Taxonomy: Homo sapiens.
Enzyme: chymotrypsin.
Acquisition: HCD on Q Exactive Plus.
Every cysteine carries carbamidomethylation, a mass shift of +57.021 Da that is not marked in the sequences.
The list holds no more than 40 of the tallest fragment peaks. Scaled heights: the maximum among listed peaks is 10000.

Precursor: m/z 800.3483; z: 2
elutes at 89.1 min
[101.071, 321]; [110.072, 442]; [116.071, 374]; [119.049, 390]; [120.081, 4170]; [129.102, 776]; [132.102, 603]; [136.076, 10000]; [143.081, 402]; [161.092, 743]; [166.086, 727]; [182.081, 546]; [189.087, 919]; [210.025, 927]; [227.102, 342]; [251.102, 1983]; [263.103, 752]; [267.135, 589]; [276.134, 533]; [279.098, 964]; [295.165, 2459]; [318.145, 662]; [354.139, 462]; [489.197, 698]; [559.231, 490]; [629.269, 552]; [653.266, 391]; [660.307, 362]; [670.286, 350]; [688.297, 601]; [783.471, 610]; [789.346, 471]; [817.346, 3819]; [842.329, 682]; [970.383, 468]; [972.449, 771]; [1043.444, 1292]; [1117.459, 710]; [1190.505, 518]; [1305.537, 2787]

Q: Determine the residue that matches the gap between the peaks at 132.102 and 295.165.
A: Peak-to-peak difference 163.063; matches tyrosine (Y), residue mass 163.063.

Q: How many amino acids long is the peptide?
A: It has 13 residues.

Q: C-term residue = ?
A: Leucine or isoleucine, L/I.

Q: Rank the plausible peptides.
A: STFQSHEPEFDYL, 99%

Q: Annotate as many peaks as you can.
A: 132.102 (y1), 295.165 (y2), 189.087 (b2), 688.297 (b6), 817.346 (b7), 1043.444 (b9), 1190.505 (b10), 1305.537 (b11), 653.266 (b11++), 318.145 (b3-H2O), 161.092 (a2), 660.307 (a6), 789.346 (a7), 227.102 (int(EP)), 251.102 (int(DY-CO)), 263.103 (int(FD)), 276.134 (int(FQ)), 279.098 (int(DY)), 354.139 (int(SHE)), 489.197 (int(PEFD)), 101.071 (Q immonium), 110.072 (H immonium), 120.081 (F immonium), 136.076 (Y immonium)

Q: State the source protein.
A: Serine/threonine-protein phosphatase 2A 55 kDa regulatory subunit B gamma isoform (PPP2R2C, Q9Y2T4), residues 71 to 83; the same sequence is also encoded elsewhere (other genes: 3).

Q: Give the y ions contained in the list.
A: y1 and y2.

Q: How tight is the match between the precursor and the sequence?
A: The theoretical value, m/z 800.3517, yields a relative error of -4.3 ppm.

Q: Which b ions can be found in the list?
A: b2, b6, b7, b9, b10 and b11.